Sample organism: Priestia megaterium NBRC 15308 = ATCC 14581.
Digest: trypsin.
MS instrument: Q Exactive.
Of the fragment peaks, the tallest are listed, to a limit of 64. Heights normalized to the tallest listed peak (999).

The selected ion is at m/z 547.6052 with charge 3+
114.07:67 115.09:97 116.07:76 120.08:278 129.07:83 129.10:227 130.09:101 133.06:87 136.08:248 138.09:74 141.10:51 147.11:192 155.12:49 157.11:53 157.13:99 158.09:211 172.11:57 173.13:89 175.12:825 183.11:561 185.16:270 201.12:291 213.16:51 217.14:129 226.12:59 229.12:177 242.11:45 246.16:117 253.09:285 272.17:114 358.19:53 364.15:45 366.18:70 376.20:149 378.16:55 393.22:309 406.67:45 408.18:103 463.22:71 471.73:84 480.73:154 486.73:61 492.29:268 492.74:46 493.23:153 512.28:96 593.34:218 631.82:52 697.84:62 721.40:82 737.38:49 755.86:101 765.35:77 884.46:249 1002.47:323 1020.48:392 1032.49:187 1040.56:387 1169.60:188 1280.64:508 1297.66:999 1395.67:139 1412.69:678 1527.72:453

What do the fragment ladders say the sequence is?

The precursor at m/z 547.6052, charge 3+, has a neutral mass of 1639.794 Da.

y series, reading in from the C-terminus, initial value water plus a proton (19.018):
y1 175.12: +156.10 = R
y2 246.16: +71.04 = A
y3 393.22: +147.06 = F
y4 492.29: +99.07 = V
y5 593.34: +101.05 = T
y6 721.40: +128.06 = Q
y7 884.46: +163.06 = Y
y8 1040.56: +156.10 = R
y9 1169.60: +129.04 = E
y10 1297.66: +128.06 = Q
y11 1412.69: +115.03 = D
y12 1527.72: +115.03 = D
From the last y ion to the intact peptide (MH+): 113.08 = L/I

Reading the b ions from the N-terminus, with a proton (1.007) as the start:
b2 229.12: +228.11 = perhaps D + L/I, or E + V, or M + P (order unknown)
b 1395.67: +1166.55 = an unassigned stretch
Last b ion to MH+ minus water: 227.12 = perhaps A + R, or L/I + N, or Q + V (order unknown)

The assignment is LDDQERYQTVFAR, and calculation gives its mass as 1639.795 Da. The steps do not tell L from I, so the letters chosen there are not shown by the ladders.

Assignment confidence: 99%
Identified fragments: 175.12 y1+, 246.16 y2+, 393.22 y3+, 492.29 y4+, 593.34 y5+, 721.40 y6+, 884.46 y7+, 1040.56 y8+, 1169.60 y9+, 1297.66 y10+, 1412.69 y11+, 1527.72 y12+, 229.12 b2+, 1395.67 b11+, 157.11 y1-H2O+, 158.09 y1-NH3+, 376.20 y3-NH3+, 512.28 y8-NH3++, 1280.64 y10-NH3+, 697.84 y11-H2O++, 755.86 y12-NH3++, 201.12 a2+, 120.08 F immonium, 136.08 Y immonium